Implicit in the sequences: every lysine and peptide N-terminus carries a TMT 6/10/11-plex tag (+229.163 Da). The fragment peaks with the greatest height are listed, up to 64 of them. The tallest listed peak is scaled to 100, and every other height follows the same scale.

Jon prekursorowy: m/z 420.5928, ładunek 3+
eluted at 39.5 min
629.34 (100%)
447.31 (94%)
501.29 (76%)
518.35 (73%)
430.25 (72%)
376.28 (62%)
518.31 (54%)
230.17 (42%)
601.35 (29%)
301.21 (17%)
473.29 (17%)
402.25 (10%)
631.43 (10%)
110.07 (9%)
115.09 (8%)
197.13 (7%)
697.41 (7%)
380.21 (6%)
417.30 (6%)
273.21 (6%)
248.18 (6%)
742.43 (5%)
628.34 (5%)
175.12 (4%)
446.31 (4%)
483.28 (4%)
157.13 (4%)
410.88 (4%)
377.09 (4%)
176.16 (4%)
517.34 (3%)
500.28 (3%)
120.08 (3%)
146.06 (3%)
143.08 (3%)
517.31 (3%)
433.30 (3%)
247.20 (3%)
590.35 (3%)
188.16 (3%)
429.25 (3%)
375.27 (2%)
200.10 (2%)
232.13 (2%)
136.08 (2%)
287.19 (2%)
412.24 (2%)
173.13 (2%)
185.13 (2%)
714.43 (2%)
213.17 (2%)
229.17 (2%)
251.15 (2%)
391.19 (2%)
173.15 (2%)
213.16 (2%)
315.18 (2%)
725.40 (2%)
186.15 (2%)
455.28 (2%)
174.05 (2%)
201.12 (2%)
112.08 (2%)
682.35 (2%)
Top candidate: AEAQIAAK (confidence 0.99)
Mods: only the fixed ones | Elemental formula: C50[13C]8H100N12[15N]2O16 | Precursor error: -6.7 ppm | Intensity explained: 78% | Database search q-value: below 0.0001 | From protein: Aspartate aminotransferase, mitochondrial (GOT2, P08907) | Position in protein: 54-61 | Neutral mass: 1258.757 Da
Explained peaks:
- b4, 629.34
- y2, 447.31
- b3, 501.29
- y3, 518.35
- b2, 430.25
- y1, 376.28
- intact tag, 230.17
- a4, 601.35
- b1, 301.21
- a3, 473.29
- a2, 402.25
- y4, 631.43
- int AA-CO, 115.09
- a1, 273.21
- b5, 742.43
- b3-H2O, 483.28
- int IA-CO, 157.13
- int AA, 143.08
- int AQ, 200.10
- b2-H2O, 412.24
- int IA, 185.13
- a5, 714.43
- b5-NH3, 725.40

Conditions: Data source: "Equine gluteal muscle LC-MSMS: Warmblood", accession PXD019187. Origin (species): Equus caballus. Recorded for this sample: strain: Warmblood; material: gluteus medius muscle; mixed groups: myofibrillar myopathy and control horses in one TMT10 set; extract: RIPA buffer protein extract, tryptic peptides. Proteins were subjected to digestion with trypsin. Instrument | Q Exactive HF.